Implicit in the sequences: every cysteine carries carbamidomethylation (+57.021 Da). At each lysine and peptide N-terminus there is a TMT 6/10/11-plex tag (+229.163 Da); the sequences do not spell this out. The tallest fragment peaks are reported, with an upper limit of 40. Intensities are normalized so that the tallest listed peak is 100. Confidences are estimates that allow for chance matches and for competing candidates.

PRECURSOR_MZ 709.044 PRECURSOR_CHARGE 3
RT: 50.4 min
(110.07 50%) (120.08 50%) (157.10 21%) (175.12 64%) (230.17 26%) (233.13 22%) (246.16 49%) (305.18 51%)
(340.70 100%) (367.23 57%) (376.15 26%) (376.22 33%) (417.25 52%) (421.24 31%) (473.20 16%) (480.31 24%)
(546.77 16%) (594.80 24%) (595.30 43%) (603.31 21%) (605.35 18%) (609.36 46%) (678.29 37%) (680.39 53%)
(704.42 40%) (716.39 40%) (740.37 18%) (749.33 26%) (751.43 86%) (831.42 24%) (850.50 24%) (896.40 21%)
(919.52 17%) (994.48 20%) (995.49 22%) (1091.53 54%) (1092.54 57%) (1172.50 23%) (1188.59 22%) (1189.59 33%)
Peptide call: HLEAAVSPPYDIADLER, probability 99%
Modified residues: only the fixed ones
Monoisotopic mass: 2124.1054 Da
Explained intensity: 69%
Cleavages seen: 14 of 16
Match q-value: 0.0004
Precursor neutral mass: 2124.110 Da
Peak annotations: 110.07: immonium H, 175.12: y1, 230.17: whole tag, 305.18: b3(2+), 340.70: b4(2+), 367.23: b1, 376.15: internal PYD, 376.22: b5(2+), 417.25: y3, 473.20: internal PPYD, 480.31: b2, 594.80: y10(2+), 603.31: y5, 609.36: b3, 680.39: b4, 716.39: y6, 751.43: b5, 831.42: y7, 850.50: b6, 919.52: b7-18, 994.48: y8, 995.49: y8 M+1, 1091.53: y9, 1092.54: y9 M+1, 1188.59: y10

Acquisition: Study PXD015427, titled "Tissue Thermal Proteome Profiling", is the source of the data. Sample organism: Rattus norvegicus. Digested with trypsin. Spectra from Q Exactive, fragmentation method HCD.